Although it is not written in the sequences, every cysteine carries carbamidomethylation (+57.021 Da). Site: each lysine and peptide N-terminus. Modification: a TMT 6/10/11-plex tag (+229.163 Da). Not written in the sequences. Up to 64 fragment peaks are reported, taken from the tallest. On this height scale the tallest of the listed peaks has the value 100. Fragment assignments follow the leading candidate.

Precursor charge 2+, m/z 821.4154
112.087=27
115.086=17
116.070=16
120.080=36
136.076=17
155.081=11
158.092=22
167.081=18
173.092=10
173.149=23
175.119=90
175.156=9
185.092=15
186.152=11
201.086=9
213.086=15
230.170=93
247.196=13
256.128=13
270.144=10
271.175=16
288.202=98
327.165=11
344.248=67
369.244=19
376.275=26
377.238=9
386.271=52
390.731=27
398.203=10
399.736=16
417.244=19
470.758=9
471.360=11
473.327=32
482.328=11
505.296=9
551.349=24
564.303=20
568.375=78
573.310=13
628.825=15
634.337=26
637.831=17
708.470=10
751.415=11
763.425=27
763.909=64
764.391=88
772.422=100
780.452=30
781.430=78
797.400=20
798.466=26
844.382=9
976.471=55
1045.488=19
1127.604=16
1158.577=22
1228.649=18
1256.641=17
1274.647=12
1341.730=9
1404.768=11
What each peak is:
ion	m/z
y1	175.119
y2	288.202
y3	417.244
y6	764.391
y8	976.471
b1	386.271
y1-NH3	158.092
y2-NH3	271.175
y9-H3PO4	1045.488
y10-H3PO4	1158.577
b2-NH3	482.328
b3-H3PO4	568.375
b5-H3PO4	780.452
b5-H3PO4++	390.731
b8-H3PO4	1127.604
b8-H3PO4++	564.303
b9-H3PO4	1256.641
b9-H3PO4++	628.825
a2	471.360
precursor-H3PO4++	772.422
int(AE-CO)	173.092
int(PD-CO)	185.092
int(AE)	201.086
int(PD)	213.086
Imm-R-NH3	112.087
Imm-F	120.080
intact tag	230.170
Proposed sequence: RLS(ph)PDFAEELR (prob. 0.99)
Modifications: phosphorylation on S3; Chemical formula: C66[13C]4H114N18[15N]O24P; Calculated mass: 1640.8126 Da; Mass error: +2.2 ppm; Cleavage: one end was not made by the enzyme; Order not shown by the fragments: L2-S3, P4-D5, F6-E8

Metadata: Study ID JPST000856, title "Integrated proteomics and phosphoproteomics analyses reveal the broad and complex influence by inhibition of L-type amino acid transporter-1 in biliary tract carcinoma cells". Sample: Homo sapiens. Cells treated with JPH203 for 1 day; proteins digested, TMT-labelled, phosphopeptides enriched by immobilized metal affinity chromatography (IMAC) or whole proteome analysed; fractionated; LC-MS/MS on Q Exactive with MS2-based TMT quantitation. Digestion protease: trypsin. What were the spectra measured on? Q Exactive.